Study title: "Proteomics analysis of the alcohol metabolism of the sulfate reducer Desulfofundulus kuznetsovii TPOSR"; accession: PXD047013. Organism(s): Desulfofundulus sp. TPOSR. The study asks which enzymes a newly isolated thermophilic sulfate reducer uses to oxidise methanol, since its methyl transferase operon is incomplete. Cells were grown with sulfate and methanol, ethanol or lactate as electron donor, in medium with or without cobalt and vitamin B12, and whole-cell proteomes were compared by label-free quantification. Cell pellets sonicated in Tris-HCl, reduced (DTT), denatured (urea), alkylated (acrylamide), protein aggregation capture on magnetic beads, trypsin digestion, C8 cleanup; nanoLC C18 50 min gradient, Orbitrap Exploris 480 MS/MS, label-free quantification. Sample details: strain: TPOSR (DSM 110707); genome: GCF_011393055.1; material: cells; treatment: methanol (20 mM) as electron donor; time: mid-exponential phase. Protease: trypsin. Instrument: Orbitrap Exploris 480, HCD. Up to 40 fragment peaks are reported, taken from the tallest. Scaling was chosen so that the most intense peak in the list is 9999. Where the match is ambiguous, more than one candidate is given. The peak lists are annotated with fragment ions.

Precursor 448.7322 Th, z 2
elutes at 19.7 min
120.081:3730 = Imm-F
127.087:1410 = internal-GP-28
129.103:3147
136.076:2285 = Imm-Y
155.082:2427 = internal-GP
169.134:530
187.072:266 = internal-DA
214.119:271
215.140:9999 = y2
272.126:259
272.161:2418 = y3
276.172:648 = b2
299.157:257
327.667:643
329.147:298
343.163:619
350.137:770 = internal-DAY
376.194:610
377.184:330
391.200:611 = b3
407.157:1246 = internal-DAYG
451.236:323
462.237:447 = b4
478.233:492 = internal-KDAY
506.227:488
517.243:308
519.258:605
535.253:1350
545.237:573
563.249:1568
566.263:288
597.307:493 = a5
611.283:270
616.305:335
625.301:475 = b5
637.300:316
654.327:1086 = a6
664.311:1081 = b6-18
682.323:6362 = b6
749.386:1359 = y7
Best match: FKDAYGPV
Posterior probability: 0.99
Next best: none
Elemental formula: C43H61N9O12
Error: +6.6 ppm
Matched intensity: 74%
Backbone bonds with an ion: 6 of 7
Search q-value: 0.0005
Neutral mass: 895.450 Da
Cleavage: one end was not made by the enzyme
Residues whose order the peaks leave open: P7-V8